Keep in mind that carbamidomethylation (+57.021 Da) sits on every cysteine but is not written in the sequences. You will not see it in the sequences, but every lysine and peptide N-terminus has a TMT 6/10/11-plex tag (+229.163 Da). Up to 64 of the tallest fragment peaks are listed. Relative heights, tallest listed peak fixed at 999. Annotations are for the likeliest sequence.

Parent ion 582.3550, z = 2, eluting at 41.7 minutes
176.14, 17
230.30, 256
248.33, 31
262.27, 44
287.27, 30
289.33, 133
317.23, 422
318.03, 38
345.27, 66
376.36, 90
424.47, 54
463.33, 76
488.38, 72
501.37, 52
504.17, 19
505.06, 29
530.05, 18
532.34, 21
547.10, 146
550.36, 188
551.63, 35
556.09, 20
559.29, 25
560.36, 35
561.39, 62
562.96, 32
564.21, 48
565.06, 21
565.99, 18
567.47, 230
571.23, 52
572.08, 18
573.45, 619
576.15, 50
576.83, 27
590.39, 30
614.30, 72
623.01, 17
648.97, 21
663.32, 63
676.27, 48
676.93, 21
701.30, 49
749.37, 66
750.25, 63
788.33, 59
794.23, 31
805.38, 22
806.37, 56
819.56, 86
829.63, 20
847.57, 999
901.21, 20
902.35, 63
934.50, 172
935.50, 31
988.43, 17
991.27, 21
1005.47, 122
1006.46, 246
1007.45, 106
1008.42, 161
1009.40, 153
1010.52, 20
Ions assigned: 289.33 -> a1, 317.23 -> b1, 376.36 -> y1, 424.47 -> y6 2+, 463.33 -> y2, 501.37 -> b3, 532.34 -> y3-H2O, 550.36 -> y3, 573.45 -> precursor-H2O 2+, 614.30 -> b4, 663.32 -> y4, 701.30 -> b5, 788.33 -> b6, 829.63 -> y6-H2O, 847.57 -> y6
Matches:
1. SPSLSSK (confidence 99%)
Theoretical neutral mass: 1162.6963 Da
Precursor error: -0.8 ppm
Matched intensity: 49%
Bonds covered: 5 of 6
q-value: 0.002
Measured neutral mass: 1162.695 Da

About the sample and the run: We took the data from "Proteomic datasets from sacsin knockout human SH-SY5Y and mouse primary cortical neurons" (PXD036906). Sample species: Mus musculus. The proteins underwent trypsin digestion. The technique used to fragment the peptides was CID. Low-resolution MS/MS; allow 0.5 m/z on fragment masses.